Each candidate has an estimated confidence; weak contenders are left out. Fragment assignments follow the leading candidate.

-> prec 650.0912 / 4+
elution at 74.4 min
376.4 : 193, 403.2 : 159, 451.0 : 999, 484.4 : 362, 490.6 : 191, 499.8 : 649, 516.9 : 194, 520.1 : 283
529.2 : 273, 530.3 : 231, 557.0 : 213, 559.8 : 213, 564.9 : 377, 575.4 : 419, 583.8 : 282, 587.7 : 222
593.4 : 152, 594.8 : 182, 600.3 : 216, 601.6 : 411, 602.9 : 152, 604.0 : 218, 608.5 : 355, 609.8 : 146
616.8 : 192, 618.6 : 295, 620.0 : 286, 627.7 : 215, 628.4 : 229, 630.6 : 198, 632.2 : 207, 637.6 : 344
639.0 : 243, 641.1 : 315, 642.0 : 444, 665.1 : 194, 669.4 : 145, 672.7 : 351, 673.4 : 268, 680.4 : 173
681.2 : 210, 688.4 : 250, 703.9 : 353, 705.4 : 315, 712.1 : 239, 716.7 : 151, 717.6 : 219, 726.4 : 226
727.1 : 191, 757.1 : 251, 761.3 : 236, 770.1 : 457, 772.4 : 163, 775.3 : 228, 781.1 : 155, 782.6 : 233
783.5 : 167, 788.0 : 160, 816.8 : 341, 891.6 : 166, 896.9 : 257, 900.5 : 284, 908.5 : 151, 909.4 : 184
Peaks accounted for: y8^2 (499.8) | y14^2 (770.1) | b3 (575.4) | b10^2 (672.7) | y5 (673.4) | b12^2 (757.1) | b4 (688.4) | y11^2 (627.7) | y16^2 (891.6)
Call: (tmt)-FVVIQNEDLGPASPLDSTFYR
Est. probability: 0.99
Close rivals: -
Modifications: a TMT 6/10/11-plex tag on the N-terminus | Formula: C116[13C]4H182N27[15N]O36 | Cleavages seen: 8 of 20 | Precursor neutral mass: 2596.336 Da | Order not fixed by the main ion series: F1-V3, N6-E7, D8-G10, P11-A12, P14-D16, S17-R21

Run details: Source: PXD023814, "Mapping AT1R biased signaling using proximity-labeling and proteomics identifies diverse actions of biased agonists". Taxon: Homo sapiens. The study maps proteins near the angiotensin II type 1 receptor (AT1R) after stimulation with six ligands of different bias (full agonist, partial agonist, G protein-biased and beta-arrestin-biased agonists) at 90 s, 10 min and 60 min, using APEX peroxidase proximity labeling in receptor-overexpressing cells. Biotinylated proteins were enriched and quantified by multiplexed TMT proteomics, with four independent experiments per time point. The sample: material: cells (streptavidin-enriched proximity-labeled proteins); genotype: doxycycline-inducible AT1R-APEX overexpression; extract: biotin-streptavidin enrichment; method: TMT multiplexed labeling, Orbitrap. Digestion protease: trypsin. Fragmentation method: CID. Expect fragment mass errors of up to 0.5 m/z.